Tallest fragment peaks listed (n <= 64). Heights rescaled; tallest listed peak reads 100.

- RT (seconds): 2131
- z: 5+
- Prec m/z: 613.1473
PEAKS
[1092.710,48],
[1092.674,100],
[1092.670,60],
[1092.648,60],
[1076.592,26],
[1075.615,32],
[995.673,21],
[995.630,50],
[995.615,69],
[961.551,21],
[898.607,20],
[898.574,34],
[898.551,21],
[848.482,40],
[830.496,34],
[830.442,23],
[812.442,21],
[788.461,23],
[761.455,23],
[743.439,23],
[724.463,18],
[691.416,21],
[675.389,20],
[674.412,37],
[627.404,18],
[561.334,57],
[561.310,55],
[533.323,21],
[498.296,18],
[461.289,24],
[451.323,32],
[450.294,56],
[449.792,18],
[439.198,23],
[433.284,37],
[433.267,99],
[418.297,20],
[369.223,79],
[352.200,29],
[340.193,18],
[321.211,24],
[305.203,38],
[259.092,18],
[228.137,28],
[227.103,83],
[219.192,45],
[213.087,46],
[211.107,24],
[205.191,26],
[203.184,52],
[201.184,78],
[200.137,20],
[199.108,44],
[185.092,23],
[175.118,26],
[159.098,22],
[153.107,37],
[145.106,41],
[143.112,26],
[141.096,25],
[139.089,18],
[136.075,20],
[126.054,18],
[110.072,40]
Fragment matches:
* 1092.674 = y7
* 433.267 = b1
* 369.223 = y3
* 561.334 = b2
* 995.630 = y6
* 848.482 = b5
* 674.412 = b3
* 898.574 = y5
* 1075.615 = b7
* 352.200 = y3-NH3
* 175.118 = y1
* 743.439 = b4-H2O
* 761.455 = b4
* 961.551 = b6
* 724.463 = internal-PPPK[iTRAQ8plex]
* 449.792 = y5 2+
Call: [iTRAQ8plex]-QQLSSLNLTPDPELEPPPK[iTRAQ8plex]PPR - 0.99
Molecular formula: C123[13C]14H225N35[15N]2O41 | Monoisotopic mass: 3060.7069 Da | Precursor mass error: -2.2 ppm | Bond coverage: 12 of 21 | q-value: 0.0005 | Protein match: Molecule interacting with CasL protein 1 (MICAL1, A0ABI7VWA0) | Location: 853-874 | Residues whose order the peaks leave open: L8-E15, P18-K19

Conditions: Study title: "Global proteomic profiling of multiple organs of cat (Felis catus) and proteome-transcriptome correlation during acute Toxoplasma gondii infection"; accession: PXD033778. Species sampled: Felis catus. Protease for the digest: trypsin. The measurements were made on TripleTOF 5600.